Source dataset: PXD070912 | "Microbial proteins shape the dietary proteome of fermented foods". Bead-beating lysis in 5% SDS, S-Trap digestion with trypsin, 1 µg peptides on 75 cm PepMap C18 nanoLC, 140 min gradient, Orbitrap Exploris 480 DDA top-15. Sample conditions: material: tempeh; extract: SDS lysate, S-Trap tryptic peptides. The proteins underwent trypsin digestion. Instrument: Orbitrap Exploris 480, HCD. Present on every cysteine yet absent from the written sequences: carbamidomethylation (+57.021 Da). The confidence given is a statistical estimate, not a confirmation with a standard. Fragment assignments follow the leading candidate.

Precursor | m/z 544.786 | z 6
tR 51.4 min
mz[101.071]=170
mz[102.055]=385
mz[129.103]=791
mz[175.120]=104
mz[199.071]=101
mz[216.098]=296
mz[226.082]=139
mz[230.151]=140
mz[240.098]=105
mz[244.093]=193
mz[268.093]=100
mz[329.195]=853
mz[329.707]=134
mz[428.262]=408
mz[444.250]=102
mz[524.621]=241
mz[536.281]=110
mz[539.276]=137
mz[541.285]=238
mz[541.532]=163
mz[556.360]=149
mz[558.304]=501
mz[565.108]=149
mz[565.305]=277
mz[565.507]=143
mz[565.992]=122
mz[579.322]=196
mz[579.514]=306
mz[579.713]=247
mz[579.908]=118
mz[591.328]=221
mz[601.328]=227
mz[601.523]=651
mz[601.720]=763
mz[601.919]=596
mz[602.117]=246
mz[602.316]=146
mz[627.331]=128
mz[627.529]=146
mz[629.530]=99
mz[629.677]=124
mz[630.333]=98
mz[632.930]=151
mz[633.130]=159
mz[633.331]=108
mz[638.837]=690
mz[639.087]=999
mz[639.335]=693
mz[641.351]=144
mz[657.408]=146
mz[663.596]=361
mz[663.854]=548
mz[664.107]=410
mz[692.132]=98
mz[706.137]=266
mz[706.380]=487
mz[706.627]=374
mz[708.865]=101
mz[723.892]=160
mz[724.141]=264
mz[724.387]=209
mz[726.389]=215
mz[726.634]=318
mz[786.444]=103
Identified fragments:
ion	m/z
y1	175.120
y3	329.195
y4	428.262
y5	556.360
y6	657.408
y7	786.444
y8 2+	444.250
y15 3+	524.621
y16 3+	558.304
y17 3+	591.328
y18 3+	629.677
b2	244.093
b2-H2O	226.082
a2	216.098
imm. Q	101.071
imm. E	102.055
Best candidate: NEQAGLVGHRDVTDVTGDRGVTVTETKVPGR
Reliability: probable
Modifications: none; Molecular formula: C135H227N45O49; Theoretical neutral mass: 3262.6654 Da; Share of listed intensity explained: 24%; Cleavages seen: 12 of 30; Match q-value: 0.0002